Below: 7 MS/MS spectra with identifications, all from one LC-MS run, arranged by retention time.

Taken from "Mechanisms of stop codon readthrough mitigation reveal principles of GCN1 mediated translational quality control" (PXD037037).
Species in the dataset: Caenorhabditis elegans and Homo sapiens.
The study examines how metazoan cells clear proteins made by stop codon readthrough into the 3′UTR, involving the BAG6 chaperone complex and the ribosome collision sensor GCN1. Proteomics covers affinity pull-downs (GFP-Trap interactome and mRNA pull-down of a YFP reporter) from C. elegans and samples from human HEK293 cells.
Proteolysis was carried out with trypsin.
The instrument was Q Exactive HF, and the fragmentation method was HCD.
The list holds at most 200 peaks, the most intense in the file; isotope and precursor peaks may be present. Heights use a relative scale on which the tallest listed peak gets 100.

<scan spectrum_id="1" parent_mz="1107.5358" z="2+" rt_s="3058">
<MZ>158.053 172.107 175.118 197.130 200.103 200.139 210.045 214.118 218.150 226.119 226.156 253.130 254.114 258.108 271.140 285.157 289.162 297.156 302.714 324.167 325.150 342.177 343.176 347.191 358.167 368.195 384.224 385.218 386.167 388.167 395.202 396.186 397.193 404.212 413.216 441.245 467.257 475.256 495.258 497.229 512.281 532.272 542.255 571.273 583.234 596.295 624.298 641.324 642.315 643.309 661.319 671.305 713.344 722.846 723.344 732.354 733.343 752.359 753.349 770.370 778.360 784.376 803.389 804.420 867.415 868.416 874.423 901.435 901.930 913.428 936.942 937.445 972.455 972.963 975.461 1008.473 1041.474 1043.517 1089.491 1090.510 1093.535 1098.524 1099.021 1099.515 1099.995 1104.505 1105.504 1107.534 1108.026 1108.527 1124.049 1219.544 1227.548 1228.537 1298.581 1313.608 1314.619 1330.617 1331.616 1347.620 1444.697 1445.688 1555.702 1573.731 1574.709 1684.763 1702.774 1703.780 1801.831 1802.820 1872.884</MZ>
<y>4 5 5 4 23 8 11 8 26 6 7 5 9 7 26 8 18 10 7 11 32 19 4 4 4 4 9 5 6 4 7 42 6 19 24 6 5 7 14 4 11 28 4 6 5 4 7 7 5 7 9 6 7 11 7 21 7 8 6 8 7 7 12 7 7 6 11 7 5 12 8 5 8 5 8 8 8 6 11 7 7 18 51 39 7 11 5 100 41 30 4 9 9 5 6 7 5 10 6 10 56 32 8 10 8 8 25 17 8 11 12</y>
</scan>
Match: QAAAAVEEPKDETAAAEGAGEAK, 0.99
Calculated mass: 2213.0448 Da | Species: Caenorhabditis elegans
Fragment matches: a2+ (172.107), b2+ (200.103), y2-H2O+ (200.139), int. AAA (214.118), y2+ (218.150), int. PK (226.156), b3-H2O+ (253.130), b3-NH3+ (254.114), int. AEG (258.108), b3+ (271.140), int. AAAA (285.157), b4-H2O+ (324.167), b4-NH3+ (325.150), b4+ (342.177), y3+ (347.191), a5+ (385.218), b5-H2O+ (395.202), b5-NH3+ (396.186), b5-NH3+ iso1 (397.193), y4+ (404.212), b5+ (413.216), y5+ (475.256), b6-NH3+ (495.258), b6+ (512.281), y6+ (532.272), int. PKDET (571.273), b7-NH3+ (624.298), b7+ (641.324), y7-H2O+ (643.309), y7+ (661.319), y15++ (722.846), y15++ iso1 (723.344), y8+ (732.354), b15-NH3++ (733.343), b8-H2O+ (752.359), b8-NH3+ (753.349), b8+ (770.370), y16-H2O++ (778.360), y9+ (803.389), b9+ (867.415), b9+ iso1 (868.416), y10+ (874.423), y18++ (901.435), y18++ iso1 (901.930), y19++ (936.942), y19++ iso1 (937.445), y20++ (972.455), y20++ iso1 (972.963), y11+ (975.461), y22++ (1043.517), prec-H2O++ (1098.524), prec-NH3++ (1099.021), prec-NH3++ iso1 (1099.515), y12+ (1104.505), y12+ iso1 (1105.504), prec++ (1107.534), y13+ (1219.544), y14-NH3+ (1330.617), y14-NH3+ iso1 (1331.616), y14+ (1347.620), y15+ (1444.697), y16-H2O+ (1555.702), y16+ (1573.731), y17-H2O+ (1684.763), y17+ (1702.774), y17+ iso1 (1703.780), y18+ (1801.831), y18+ iso1 (1802.820), y19+ (1872.884)

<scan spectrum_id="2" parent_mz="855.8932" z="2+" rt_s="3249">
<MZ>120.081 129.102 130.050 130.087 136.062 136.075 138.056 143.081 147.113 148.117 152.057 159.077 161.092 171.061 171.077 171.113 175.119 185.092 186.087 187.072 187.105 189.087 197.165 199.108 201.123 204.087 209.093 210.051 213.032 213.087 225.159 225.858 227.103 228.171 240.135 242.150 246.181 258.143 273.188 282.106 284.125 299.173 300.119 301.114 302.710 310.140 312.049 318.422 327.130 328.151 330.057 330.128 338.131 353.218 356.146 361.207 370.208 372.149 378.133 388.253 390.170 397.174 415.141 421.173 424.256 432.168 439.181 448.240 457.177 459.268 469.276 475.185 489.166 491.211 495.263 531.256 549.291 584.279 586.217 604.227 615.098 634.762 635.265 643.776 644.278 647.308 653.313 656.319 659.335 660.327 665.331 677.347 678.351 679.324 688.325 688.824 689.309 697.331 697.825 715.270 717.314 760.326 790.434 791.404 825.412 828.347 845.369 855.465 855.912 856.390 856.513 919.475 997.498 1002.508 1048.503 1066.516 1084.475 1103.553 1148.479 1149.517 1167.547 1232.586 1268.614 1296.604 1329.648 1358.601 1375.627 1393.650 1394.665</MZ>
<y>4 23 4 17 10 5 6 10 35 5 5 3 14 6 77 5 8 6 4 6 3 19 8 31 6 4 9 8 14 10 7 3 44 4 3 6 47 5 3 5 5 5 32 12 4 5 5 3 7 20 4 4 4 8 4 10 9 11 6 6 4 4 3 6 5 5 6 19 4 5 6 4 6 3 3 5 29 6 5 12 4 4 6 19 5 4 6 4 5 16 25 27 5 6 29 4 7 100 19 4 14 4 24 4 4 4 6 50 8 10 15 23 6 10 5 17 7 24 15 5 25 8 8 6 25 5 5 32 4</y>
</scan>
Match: STEPETM(ox)EIQTSDVK, 0.99
Calculated mass: 1709.7666 Da | Species: Caenorhabditis elegans
Fragment matches: y1-H2O+ (129.102), y1-NH3+ (130.087), y1+ (147.113), y1+ iso1 (148.117), a2+ (161.092), b2-H2O+ (171.077), b2+ (189.087), int. EP-CO (199.108), int. EP-H2O (209.093), int. EP (227.103), y2-H2O+ (228.171), int. IQ (242.150), y2+ (246.181), b3-H2O+ (300.119), int. TEP-H2O (310.140), int. TEP (328.151), int. EPE (356.146), y3+ (361.207), int. ETM(ox) (378.133), int. M(ox)EI (390.170), b4-H2O+ (397.174), y4+ (448.240), int. PETM(ox) (475.185), y5+ (549.291), y10++ (584.279), int. PETM(ox)E (604.227), y6-H2O+ (659.335), y6-NH3+ (660.327), y12-CH4SO++ (665.331), y6+ (677.347), y6+ iso1 (678.351), y12-H2O++ (688.325), y12-H2O++ iso1 (688.824), y12++ (697.331), int. PETM(ox)EI (717.314), y7+ (790.434), y8+ (919.475), y9-CH4SO+ (1002.508), y9-H2O+ (1048.503), y9+ (1066.516), y10-CH4SO+ (1103.553), y10+ (1167.547), y11+ (1296.604), y12-CH4SO+ (1329.648), y12-H2O+ (1375.627), y12+ (1393.650), y12+ iso1 (1394.665)
Likely co-fragmented peptide: DANAAGDVTATQTNAYK [z=2] - b2+ (187.072), b3+ (301.114), b4+ (372.149), y7+ (825.412), y9+ (997.498), y12+ (1268.614)

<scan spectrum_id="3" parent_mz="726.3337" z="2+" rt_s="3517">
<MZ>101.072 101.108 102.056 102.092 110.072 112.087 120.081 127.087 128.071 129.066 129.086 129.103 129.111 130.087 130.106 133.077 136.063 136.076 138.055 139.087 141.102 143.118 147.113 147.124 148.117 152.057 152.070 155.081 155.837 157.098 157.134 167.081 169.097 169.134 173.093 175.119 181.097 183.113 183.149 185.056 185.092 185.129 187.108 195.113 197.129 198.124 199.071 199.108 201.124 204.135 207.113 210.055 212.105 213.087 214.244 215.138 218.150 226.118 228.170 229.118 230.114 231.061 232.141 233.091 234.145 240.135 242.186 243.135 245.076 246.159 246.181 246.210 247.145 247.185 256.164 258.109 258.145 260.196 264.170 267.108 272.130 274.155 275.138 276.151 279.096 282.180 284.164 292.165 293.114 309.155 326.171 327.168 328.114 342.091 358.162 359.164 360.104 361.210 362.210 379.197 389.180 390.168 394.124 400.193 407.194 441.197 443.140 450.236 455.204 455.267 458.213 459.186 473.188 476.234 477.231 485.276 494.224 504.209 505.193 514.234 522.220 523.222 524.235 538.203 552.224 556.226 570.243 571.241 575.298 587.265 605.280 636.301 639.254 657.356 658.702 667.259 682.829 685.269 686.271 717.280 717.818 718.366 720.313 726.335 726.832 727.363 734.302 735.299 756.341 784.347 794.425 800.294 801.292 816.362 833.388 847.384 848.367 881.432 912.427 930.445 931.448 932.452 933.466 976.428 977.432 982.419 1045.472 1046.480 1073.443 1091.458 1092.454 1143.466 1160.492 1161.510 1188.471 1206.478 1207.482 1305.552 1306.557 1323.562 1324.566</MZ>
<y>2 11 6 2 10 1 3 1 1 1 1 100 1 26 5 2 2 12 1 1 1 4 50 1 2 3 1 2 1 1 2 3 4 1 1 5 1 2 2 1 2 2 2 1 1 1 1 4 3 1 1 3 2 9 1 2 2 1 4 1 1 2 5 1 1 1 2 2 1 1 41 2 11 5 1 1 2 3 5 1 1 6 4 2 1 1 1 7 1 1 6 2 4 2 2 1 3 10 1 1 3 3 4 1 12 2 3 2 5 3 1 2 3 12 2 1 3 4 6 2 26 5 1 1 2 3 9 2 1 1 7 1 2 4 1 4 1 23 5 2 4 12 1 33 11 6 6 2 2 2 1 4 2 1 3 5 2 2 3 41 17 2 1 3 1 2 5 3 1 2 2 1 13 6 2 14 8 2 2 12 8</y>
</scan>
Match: KYDDPDLEDDVK, 0.99
Calculated mass: 1450.6464 Da | Species: Caenorhabditis elegans
Fragment matches: a1+ (101.108), E immonium (102.056), y1-H2O+ (129.103), y1-NH3+ (130.087), y1-H2O+ iso1 (130.106), Y immonium (136.076), y1+ (147.113), y1+ iso1 (148.117), int. DP-CO (185.092), int. DL-CO (201.124), int. DP (213.087), int. LE-CO (215.138), y2-H2O+ (228.170), int. DL (229.118), int. DD (231.061), int. LE (243.135), int. ED (245.076), y2+ (246.181), y2+ iso1 (247.185), a2+ (264.170), b2-H2O+ (274.155), b2-NH3+ (275.138), b2+ (292.165), int. PDL (326.171), int. DDP (328.114), int. DLE (358.162), int. EDD (360.104), y3+ (361.210), y3+ iso1 (362.210), a3+ (379.197), b3-H2O+ (389.180), b3-NH3+ (390.168), int. YDD (394.124), b3+ (407.194), int. DPDL (441.197), int. DDPD (443.140), int. DLED (473.188), y4+ (476.234), a4+ (494.224), b4-H2O+ (504.209), b4-NH3+ (505.193), y9-H2O++ (514.234), b4+ (522.220), b4+ iso1 (523.222), int. PDLED (570.243), int. PDLED iso1 (571.241), y5-H2O+ (587.265), y5+ (605.280), int. PDLEDD (685.269), int. PDLEDD iso1 (686.271), b6-NH3+ (717.280), prec-NH3++ (717.818), y6+ (718.366), prec++ (726.335), prec++ iso1 (726.832), b6+ (734.302), b6+ iso1 (735.299), y7-NH3+ (816.362), y7+ (833.388), b7+ (847.384), y8-H2O+ (912.427), y8+ (930.445), y8+ iso1 (931.448), y8+ iso2 (932.452), b8+ (976.428), b8+ iso1 (977.432), y9+ (1045.472), y9+ iso1 (1046.480), b9-H2O+ (1073.443), b9+ (1091.458), b9+ iso1 (1092.454), y10-NH3+ (1143.466), y10+ (1160.492), b10-H2O+ (1188.471), b10+ (1206.478), b10+ iso1 (1207.482), b11+ (1305.552), b11+ iso1 (1306.557), y11+ (1323.562), y11+ iso1 (1324.566)

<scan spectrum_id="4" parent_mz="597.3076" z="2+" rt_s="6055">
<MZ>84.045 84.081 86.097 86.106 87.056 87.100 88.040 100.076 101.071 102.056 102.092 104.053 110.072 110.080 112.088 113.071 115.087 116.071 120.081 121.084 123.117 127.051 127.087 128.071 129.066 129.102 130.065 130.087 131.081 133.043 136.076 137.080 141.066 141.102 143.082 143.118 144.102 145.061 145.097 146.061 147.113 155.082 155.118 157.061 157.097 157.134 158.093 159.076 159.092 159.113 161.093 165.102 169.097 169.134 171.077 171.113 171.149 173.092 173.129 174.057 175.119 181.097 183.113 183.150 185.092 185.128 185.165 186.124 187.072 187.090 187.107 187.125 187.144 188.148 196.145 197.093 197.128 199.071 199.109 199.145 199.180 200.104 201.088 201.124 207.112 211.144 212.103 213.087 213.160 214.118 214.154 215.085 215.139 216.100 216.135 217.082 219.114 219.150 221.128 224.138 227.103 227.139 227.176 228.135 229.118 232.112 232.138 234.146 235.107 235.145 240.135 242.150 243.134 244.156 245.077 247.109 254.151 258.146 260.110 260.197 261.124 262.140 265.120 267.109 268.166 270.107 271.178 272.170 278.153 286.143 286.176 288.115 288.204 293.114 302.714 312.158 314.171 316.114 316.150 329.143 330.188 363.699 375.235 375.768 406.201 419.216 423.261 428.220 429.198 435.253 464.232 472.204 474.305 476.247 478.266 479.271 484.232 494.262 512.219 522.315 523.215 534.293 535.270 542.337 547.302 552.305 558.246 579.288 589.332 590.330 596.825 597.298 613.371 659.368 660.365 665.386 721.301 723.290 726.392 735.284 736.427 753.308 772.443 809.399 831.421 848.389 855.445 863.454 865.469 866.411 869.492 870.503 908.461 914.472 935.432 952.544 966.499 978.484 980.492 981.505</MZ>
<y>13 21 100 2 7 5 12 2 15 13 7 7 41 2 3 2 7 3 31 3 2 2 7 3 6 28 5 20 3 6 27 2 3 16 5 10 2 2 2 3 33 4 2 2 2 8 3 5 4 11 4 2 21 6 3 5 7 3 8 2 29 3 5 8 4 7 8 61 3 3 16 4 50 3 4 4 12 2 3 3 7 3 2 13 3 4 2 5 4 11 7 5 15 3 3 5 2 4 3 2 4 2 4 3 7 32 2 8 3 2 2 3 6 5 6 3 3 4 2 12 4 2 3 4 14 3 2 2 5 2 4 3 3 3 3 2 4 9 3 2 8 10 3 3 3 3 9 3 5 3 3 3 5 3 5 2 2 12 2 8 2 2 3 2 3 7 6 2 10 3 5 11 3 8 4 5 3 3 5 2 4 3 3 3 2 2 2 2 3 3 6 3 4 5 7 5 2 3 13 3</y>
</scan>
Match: NVDEAIEYLK, 0.99
Calculated mass: 1192.5976 Da | Species: Caenorhabditis elegans
Fragment matches: E-H2O immonium (84.045), K-NH3 immonium (84.081), L/I immonium (86.097), a1+ (87.056), L/I immonium iso1 (87.100), D immonium (88.040), E immonium (102.056), y1-H2O+ (129.102), y1-NH3+ (130.087), Y immonium (136.076), Y immonium iso1 (137.080), y1+ (147.113), a2+ (186.124), b2-NH3+ (197.093), b2+ (214.118), y2+ (260.197), int. EAI (314.171), int. DEA (316.114), b3+ (329.143), y3+ (423.261), int. DEAI (429.198), y4-H2O+ (534.293), y4-NH3+ (535.270), y4+ (552.305), y5+ (665.386), y6+ (736.427), y7+ (865.469), y8+ (980.492)

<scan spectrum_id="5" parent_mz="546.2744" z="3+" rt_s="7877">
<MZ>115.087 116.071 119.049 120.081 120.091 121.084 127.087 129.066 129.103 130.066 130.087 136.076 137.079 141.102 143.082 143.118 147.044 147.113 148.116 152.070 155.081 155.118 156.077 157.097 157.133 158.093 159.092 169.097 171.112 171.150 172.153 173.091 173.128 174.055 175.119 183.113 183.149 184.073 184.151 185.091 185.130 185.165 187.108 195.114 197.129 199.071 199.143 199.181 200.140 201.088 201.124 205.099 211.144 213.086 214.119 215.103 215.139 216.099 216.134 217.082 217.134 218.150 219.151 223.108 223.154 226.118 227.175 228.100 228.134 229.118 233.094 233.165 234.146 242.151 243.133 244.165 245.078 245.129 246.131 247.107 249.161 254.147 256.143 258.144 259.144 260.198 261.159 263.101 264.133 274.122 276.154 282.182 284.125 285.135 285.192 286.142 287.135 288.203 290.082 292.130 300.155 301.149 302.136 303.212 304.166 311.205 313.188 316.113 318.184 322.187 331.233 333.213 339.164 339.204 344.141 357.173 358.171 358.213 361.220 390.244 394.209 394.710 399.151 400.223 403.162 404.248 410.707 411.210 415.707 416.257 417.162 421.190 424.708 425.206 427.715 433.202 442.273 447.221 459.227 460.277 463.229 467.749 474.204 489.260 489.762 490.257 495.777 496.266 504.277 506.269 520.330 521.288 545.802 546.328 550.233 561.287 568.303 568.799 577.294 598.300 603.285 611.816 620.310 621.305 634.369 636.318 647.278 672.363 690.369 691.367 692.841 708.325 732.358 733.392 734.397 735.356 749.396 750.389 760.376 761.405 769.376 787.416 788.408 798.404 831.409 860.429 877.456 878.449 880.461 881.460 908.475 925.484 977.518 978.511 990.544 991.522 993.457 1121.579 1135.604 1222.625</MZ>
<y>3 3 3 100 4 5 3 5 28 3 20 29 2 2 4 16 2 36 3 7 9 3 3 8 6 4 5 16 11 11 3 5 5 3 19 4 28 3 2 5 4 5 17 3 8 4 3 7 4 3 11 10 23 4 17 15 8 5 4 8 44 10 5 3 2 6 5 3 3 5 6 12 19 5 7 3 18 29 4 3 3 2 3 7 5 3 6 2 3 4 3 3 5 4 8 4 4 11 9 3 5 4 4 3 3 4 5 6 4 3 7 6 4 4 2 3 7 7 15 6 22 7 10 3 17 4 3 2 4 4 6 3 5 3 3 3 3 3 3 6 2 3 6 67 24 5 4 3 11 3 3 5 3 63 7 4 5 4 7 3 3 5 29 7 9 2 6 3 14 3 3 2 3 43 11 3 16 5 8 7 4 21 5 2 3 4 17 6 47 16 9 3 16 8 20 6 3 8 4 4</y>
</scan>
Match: VDEATMLQDLMSRK, 0.90
Calculated mass: 1635.7960 Da | Species: Caenorhabditis elegans
Fragment matches: y1-H2O+ (129.103), y1-NH3+ (130.087), y1+ (147.113), y1+ iso1 (148.116), a2+ (187.108), b2+ (215.103), y2+ (303.212), b3+ (344.141), y3+ (390.244), y8++ (495.777), y4+ (521.288), y9++ (561.287), y10++ (611.816), y5+ (634.369), b6+ (647.278), y6-NH3+ (732.358), y6+ (749.396), y13-H2O++ (760.376), y13++ (769.376), y7-NH3+ (860.429), y7+ (877.456), y8+ (990.544), y9+ (1121.579), y10+ (1222.625)

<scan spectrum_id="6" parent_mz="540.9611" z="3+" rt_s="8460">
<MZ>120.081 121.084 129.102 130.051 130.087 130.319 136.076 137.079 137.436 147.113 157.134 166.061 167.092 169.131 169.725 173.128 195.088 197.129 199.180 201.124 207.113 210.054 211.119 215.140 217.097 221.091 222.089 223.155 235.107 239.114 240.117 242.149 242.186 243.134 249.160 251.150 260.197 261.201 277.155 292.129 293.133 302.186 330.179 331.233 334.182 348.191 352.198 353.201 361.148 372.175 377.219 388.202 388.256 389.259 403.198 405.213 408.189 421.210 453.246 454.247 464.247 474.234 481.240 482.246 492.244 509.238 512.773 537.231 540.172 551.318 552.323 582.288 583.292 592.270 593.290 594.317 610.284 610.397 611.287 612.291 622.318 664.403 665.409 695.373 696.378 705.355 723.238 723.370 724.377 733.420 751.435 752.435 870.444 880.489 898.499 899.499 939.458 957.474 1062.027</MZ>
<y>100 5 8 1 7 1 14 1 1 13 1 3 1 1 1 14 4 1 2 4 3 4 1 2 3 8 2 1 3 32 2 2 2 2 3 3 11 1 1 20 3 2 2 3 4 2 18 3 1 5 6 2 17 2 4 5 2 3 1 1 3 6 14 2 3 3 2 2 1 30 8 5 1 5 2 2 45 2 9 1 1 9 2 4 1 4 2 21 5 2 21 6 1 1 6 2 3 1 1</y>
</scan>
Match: THLEEIFSIYGAIK, 0.99
Calculated mass: 1619.8559 Da | Species: Caenorhabditis elegans
Fragment matches: F immonium (120.081), F immonium iso1 (121.084), y1-H2O+ (129.102), y1-NH3+ (130.087), Y immonium (136.076), Y immonium iso1 (137.079), y1+ (147.113), int. SI-CO (173.128), int. SI (201.124), int. FS-CO (207.113), a2+ (211.119), int. LE-CO (215.140), int. FS-H2O (217.097), int. YG (221.091), int. HL-CO (223.155), int. FS (235.107), b2+ (239.114), b2+ iso1 (240.117), int. GAI (242.149), y2-H2O+ (242.186), int. LE (243.134), int. IY-CO (249.160), int. HL (251.150), y2+ (260.197), y2+ iso1 (261.201), int. IY (277.155), int. YGA (292.129), int. YGA iso1 (293.133), int. IFS-H2O (330.179), y3+ (331.233), int. IFS (348.191), b3+ (352.198), b3+ iso1 (353.201), int. LEE (372.175), y4+ (388.256), y4+ iso1 (389.259), int. IYGA (405.213), int. SIYG (421.210), a4+ (453.246), b4+ (481.240), b4+ iso1 (482.246), int. HLEE (509.238), y5+ (551.318), y5+ iso1 (552.323), a5+ (582.288), a5+ iso1 (583.292), b5-H2O+ (592.270), b5+ (610.284), b5+ iso1 (611.287), b5+ iso2 (612.291), y6+ (664.403), y6+ iso1 (665.409), a6+ (695.373), a6+ iso1 (696.378), b6-H2O+ (705.355), b6+ (723.370), b6+ iso1 (724.377), y7-H2O+ (733.420), y7+ (751.435), y7+ iso1 (752.435), b7+ (870.444), y8-H2O+ (880.489), y8+ (898.499), y8+ iso1 (899.499), b8-H2O+ (939.458), b8+ (957.474)

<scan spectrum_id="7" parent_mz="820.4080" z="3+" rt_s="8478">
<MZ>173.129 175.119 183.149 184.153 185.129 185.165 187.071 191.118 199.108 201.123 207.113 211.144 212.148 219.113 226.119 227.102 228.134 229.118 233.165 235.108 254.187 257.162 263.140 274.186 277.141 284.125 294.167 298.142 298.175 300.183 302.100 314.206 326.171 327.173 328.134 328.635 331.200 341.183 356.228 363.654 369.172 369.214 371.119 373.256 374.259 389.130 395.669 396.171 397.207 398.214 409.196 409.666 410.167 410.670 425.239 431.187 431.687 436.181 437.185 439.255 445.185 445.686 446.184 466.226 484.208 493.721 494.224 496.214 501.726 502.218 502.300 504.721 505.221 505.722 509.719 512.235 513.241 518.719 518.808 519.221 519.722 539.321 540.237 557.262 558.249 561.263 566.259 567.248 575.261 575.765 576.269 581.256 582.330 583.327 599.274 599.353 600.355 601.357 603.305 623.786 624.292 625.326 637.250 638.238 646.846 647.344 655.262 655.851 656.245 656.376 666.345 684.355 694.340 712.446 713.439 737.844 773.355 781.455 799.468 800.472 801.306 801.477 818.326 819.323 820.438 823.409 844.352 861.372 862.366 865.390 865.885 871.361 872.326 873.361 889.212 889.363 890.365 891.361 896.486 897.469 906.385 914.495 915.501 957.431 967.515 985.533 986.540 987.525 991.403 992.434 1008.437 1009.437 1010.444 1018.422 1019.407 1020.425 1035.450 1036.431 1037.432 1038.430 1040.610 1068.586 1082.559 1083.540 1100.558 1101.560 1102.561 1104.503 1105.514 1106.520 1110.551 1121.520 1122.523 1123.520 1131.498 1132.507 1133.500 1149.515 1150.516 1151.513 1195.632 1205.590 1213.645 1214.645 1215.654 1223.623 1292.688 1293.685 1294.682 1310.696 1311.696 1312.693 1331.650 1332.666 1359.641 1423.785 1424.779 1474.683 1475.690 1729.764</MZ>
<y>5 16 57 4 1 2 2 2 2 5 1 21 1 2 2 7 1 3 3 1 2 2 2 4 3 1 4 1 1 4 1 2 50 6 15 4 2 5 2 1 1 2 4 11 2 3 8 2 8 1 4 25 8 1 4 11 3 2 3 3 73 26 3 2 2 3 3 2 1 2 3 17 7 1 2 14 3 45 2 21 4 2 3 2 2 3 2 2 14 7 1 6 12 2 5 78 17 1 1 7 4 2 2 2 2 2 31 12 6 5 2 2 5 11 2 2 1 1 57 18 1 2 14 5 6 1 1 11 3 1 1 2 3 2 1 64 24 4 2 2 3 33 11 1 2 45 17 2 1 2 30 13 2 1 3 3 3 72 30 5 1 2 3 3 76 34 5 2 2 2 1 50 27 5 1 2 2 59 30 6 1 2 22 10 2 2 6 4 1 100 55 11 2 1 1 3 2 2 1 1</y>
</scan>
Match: HRDMDYAFLPIDADSIPEVVR, 0.99
Calculated mass: 2458.1951 Da | Species: Caenorhabditis elegans
Fragment matches: int. SI-CO (173.129), y1+ (175.119), int. LP-CO (183.149), int. LP-CO iso1 (184.153), int. DA (187.071), int. AF-CO (191.118), int. PE-CO (199.108), int. SI (201.123), int. YA-CO (207.113), int. LP (211.144), int. LP iso1 (212.148), int. AF (219.113), int. PE (227.102), int. ID (229.118), int. YA (235.108), y2-NH3+ (257.162), y2+ (274.186), b2-NH3+ (277.141), b2+ (294.167), int. SIP (298.175), y5++ (300.183), int. DAD (302.100), int. PID (326.171), int. PID iso1 (327.173), b5++ (328.134), b5++ iso1 (328.635), y3-NH3+ (356.228), y3+ (373.256), y3+ iso1 (374.259), int. DADS (389.130), int. PIDA (397.207), int. PIDA iso1 (398.214), b3+ (409.196), b6++ (409.666), b6++ iso1 (410.167), b6++ iso2 (410.670), int. PEVV (425.239), b7-H2O++ (436.181), int. LPID (439.255), b7++ (445.185), b7++ iso1 (445.686), b7++ iso2 (446.184), y4+ (502.300), b8-H2O++ (509.719), int. PIDAD (512.235), int. PIDAD iso1 (513.241), b8++ (518.719), b8++ iso1 (519.221), b8++ iso2 (519.722), b4+ (540.237), b9-H2O++ (566.259), b9++ (575.261), b9++ iso1 (575.765), b9++ iso2 (576.269), y5-NH3+ (582.330), y5+ (599.353), y5+ iso1 (600.355), y5+ iso2 (601.357), b10++ (623.786), b10++ iso1 (624.292), b5-H2O+ (637.250), b5-NH3+ (638.238), y12-H2O++ (646.846), y12-H2O++ iso1 (647.344), b5+ (655.262), y12++ (655.851), b12++ (737.844), b13++ (773.355), y7-H2O+ (781.455), y7+ (799.468), y7+ iso1 (800.472), b6-NH3+ (801.306), y7+ iso2 (801.477), b6+ (818.326), b6+ iso1 (819.323), a7+ (861.372), b15-H2O++ (865.390), b15-H2O++ iso1 (865.885), b7-H2O+ (871.361), b7+ (889.363), b7+ iso1 (890.365), b7+ iso2 (891.361), y8-H2O+ (896.486), y8-NH3+ (897.469), y8+ (914.495), y8+ iso1 (915.501), y9-H2O+ (967.515), y9+ (985.533), y9+ iso1 (986.540), a8+ (1008.437), a8+ iso1 (1009.437), a8+ iso2 (1010.444), b8-H2O+ (1018.422), b8-NH3+ (1019.407), b8+ (1036.431), b8+ iso1 (1037.432), b8+ iso2 (1038.430), y10+ (1100.558), y10+ iso1 (1101.560), y10+ iso2 (1102.561), a9+ (1121.520), a9+ iso1 (1122.523), a9+ iso2 (1123.520), b9-H2O+ (1131.498), b9+ (1149.515), b9+ iso1 (1150.516), b9+ iso2 (1151.513), y11-H2O+ (1195.632), y11+ (1213.645), y11+ iso1 (1214.645), y11+ iso2 (1215.654), y12-H2O+ (1292.688), y12-H2O+ iso1 (1293.685), y12-H2O+ iso2 (1294.682), y12+ (1310.696), y12+ iso1 (1311.696), y12+ iso2 (1312.693), a11+ (1331.650), b11+ (1359.641), y13+ (1423.785), y13+ iso1 (1424.779), b12+ (1474.683), b12+ iso1 (1475.690), b15-H2O+ (1729.764)